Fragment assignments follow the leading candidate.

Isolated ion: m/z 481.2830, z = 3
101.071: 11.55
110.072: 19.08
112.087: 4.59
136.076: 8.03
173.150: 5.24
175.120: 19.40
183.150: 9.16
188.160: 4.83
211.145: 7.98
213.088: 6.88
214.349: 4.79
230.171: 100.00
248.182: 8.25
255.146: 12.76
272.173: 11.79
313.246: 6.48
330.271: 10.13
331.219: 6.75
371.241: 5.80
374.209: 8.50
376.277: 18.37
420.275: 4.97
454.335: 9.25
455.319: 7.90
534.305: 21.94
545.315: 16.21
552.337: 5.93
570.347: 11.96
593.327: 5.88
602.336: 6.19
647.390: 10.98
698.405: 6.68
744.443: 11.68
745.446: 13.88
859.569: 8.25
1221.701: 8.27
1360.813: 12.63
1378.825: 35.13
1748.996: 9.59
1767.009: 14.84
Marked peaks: y1 175.120 | y2 272.173 | y3 371.241 | y4 534.305 | y5 647.390 | y6 744.443 | b2 455.319 | b3 570.347 | b4 698.405 | y2-NH3 255.146 | b3-H2O 552.337 | a1 330.271 | internal PLY 374.209 | imm(Q) 101.071 | imm(R-NH3) 112.087 | imm(Y) 136.076 | tag ion 230.171
Rank 1: K[+229.1629]PDQPLYVPR (99%)
Chemical formula: C64[13C]4H109N16[15N]O17 | Precursor error: -1.4 ppm | Explained intensity: 53%

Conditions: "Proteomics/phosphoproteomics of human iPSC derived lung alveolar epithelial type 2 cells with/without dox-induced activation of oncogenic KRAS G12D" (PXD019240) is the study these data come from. In terms of species, the sample is from Homo sapiens. Proteins were cut into peptides with trypsin. The instrument used was Q Exactive HF-X. Charge deconvolution was applied to those fragments whose charge was readable.